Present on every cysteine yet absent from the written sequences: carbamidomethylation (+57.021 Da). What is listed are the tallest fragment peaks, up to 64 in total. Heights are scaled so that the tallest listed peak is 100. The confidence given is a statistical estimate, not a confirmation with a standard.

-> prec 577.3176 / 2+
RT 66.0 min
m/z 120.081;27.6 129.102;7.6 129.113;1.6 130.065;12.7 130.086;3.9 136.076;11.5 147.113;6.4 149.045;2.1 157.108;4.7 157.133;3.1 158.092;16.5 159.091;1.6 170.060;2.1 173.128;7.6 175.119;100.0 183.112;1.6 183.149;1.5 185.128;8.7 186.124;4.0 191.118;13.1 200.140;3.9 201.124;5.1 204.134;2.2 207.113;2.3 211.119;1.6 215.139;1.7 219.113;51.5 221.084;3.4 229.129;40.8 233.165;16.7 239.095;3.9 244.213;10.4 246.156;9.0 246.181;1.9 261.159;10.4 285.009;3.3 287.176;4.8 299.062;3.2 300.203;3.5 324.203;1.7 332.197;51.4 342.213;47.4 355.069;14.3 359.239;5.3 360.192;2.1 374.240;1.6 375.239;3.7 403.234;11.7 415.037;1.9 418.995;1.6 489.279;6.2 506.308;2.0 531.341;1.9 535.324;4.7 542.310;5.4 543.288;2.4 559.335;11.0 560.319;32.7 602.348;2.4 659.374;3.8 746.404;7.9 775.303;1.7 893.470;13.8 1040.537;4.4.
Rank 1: IFFSGIQDVK
ID confidence: firm, 98%
Theoretical neutral mass: 1152.6179 Da | Matched intensity: 16% | Bond coverage: 7 of 9 | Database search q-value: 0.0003 | Protein: Elongation factor-1alpha, putative (EHI_044230, C4M785) | Location: 480-489 | Species: Entamoeba histolytica | Precursor neutral mass: 1152.621 Da
Ion assignments: {"immonium F": 120.081, "y1-H2O": 129.102, "y1-NH3": 130.086, "y1": 147.113, "a2": 233.165, "y2": 246.181, "b2": 261.159, "y5": 602.348, "y6": 659.374, "y7": 746.404, "y8": 893.470, "y9": 1040.537}

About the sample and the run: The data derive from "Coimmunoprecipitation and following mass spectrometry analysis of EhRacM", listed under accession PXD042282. Taxonomy: Entamoeba histolytica HM-1:IMSS. Sample details: strain: HM-1:IMSS; material: trophozoites; genotype: HA-EhRacM overexpression; treatment: DSP crosslinking; medium: BIS medium; extract: anti-HA co-immunoprecipitation eluate. Proteins were proteolysed with trypsin. The spectra were recorded on Orbitrap Fusion Lumos.